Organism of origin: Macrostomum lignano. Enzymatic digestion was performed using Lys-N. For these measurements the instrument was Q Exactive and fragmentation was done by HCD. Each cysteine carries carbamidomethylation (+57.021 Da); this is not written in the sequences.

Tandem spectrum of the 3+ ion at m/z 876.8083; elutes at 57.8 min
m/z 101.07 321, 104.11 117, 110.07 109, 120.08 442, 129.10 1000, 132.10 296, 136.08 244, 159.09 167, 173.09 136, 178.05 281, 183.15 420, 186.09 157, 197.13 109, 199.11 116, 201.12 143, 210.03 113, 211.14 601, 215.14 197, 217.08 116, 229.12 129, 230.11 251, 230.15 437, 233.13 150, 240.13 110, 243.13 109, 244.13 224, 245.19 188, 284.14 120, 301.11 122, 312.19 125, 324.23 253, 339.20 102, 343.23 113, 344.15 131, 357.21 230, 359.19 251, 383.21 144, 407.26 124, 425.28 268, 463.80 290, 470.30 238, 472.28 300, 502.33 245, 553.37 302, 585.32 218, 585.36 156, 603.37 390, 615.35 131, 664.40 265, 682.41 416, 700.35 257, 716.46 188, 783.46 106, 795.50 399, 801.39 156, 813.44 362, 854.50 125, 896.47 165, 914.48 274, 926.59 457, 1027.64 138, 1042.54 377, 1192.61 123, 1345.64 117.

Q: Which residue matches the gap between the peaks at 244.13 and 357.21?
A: gap=113.08; residue=leucine or isoleucine (L/I); residue mass=113.08

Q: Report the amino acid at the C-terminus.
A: L/I = leucine or isoleucine.

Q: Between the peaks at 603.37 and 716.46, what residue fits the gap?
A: Delta = 113.09; match: leucine or isoleucine (L/I) (residue mass 113.08).

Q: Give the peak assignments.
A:
101.07  imm(Q)
132.10  y(1)
244.13  b(2)
245.19  y(2)
301.11  int DGQ
312.19  int TPL
324.23  int PLI
339.20  b(3)-H2O
343.23  int ITK
344.15  int LDD
357.21  b(3)
359.19  int TKE
425.28  int TPLI
463.80  y(8)²⁺
470.30  b(4)
472.28  int ITKE
502.33  y(4)
553.37  int PLITK
585.36  y(5)-H2O
603.37  y(5)
682.41  int PLITKE
700.35  b(6)
716.46  y(6)
801.39  b(15)²⁺
813.44  b(7)
896.47  b(8)-H2O
914.48  b(8)
926.59  y(8)
1027.64  y(9)
1042.54  b(9)
1192.61  b(22)²⁺
1345.64  b(12)

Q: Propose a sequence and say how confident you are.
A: KDLLDDLTQSTDGQATPLITKEIL, probability 99%

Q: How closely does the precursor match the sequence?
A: theoretical_mz=876.8041; error=+4.8 ppm.

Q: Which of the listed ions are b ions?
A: b2, b3, b4, b6, b7, b8, b9, b12, b15 and b22.

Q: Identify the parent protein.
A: MACPF domain-containing protein (BOX15_Mlig029702g1, A0A267E523), residues 56 to 79 (other genes whose proteins hold it: 2).

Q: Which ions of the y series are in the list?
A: y1, y2, y4, y5, y6, y8 and y9.